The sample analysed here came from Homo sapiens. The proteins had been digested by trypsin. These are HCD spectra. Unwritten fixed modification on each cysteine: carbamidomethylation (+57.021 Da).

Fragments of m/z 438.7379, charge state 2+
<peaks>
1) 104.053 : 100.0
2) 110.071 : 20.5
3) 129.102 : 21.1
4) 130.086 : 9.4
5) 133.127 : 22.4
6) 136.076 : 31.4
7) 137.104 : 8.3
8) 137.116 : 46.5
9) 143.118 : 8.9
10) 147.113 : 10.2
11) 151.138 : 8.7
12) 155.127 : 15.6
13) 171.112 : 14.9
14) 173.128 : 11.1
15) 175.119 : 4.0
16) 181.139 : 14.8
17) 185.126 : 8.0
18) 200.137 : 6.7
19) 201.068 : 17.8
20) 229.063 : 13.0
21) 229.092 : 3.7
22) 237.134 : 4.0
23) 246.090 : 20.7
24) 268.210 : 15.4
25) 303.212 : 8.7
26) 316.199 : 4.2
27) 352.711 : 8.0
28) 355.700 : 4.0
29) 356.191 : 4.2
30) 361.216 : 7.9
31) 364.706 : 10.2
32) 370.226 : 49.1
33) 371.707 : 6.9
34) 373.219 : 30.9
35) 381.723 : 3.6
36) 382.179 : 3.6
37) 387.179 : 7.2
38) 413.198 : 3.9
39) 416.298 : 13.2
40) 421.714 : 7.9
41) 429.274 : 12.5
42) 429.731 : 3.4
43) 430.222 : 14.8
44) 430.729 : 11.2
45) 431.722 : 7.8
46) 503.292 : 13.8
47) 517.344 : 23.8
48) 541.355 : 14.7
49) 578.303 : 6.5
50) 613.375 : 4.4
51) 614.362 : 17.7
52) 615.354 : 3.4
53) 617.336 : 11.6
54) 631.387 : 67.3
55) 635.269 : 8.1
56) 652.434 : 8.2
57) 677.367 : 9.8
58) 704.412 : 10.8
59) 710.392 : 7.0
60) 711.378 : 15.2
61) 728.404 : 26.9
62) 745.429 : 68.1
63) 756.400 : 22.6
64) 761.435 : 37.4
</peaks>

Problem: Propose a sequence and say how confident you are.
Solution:
1) MNNTLRK (confident)

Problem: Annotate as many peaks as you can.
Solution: y1 = 147.113 | y2 = 303.212 | y3 = 416.298 | y4 = 517.344 | y5 = 631.387 | y5(2+) = 316.199 | y6 = 745.429 | y6(2+) = 373.219 | b2 = 246.090 | y1-H2O = 129.102 | y1-NH3 = 130.086 | y5-H2O = 613.375 | y5-NH3 = 614.362 | y6-NH3 = 728.404 | y6-NH3(2+) = 364.706 | b2-NH3 = 229.063 | precursor-H2O(2+) = 429.731 | precursor-NH3(2+) = 430.222 | int NN = 229.092 | M immonium = 104.053